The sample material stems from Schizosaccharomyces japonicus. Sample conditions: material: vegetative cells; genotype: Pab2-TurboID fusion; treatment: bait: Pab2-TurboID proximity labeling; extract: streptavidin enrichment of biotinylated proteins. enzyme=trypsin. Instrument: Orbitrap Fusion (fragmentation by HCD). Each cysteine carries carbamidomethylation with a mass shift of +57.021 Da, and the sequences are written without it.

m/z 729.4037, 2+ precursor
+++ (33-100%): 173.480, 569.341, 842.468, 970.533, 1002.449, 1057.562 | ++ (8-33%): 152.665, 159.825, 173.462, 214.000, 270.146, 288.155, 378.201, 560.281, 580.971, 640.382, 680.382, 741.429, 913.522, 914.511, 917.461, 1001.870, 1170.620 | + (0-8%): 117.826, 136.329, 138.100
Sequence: SSLLSGATTAPSPLR
Posterior probability: 0.99
Could also be: nothing close
Formula: C62H108N18O22
Error: +2.9 ppm
Cleavages seen: 9 of 14
Stretches of unproven order: S1-L3, P11-P13, L14-R15
Peak annotations: 270.146 [b3-H2O]; 288.155 [b3]; 569.341 [y5]; 640.382 [y6]; 741.429 [y7]; 842.468 [y8]; 913.522 [y9]; 970.533 [y10]; 1057.562 [y11]; 1170.620 [b13]